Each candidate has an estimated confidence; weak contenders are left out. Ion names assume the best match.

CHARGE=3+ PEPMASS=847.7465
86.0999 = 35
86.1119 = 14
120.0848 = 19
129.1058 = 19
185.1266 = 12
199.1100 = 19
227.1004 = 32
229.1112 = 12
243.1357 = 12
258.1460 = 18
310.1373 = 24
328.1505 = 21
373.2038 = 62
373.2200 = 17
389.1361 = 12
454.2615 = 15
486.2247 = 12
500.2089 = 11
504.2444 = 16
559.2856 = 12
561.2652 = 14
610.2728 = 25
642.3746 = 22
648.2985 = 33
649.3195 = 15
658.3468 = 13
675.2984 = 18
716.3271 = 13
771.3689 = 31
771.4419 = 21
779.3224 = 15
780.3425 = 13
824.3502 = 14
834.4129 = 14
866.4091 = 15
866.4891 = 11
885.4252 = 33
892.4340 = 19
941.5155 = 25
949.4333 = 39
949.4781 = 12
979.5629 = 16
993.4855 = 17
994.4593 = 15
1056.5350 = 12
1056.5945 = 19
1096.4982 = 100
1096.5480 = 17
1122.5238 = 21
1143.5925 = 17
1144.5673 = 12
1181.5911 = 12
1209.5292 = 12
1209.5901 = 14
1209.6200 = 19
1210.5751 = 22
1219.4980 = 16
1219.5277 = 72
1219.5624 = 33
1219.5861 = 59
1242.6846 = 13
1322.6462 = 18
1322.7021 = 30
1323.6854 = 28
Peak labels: 1096.50 -> b9; 373.20 -> y3; 949.43 -> b8; 1219.56 -> y11; 648.30 -> y6; 1322.70 -> b11; 610.27 -> y11^2; 310.14 -> int. PET-H2O; 328.15 -> int. PET; 1122.52 -> y10; 892.43 -> y8; 258.15 -> y2-H2O; 993.49 -> y9; 504.24 -> y4; 779.32 -> y7; 561.27 -> y5; 1209.59 -> b10; 1181.59 -> a10
Assignment: KVLC[Carbamidomethyl]DFDAFLLPETLMSGMPEK
Estimated confidence: 0.98
Chemical formula: C114H181N25O34S3; Matched intensity: 36%; Backbone bonds with an ion: 12 of 21; Measured neutral mass: 2540.218 Da

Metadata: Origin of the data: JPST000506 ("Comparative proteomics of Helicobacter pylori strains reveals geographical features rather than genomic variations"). Digestion: trypsin.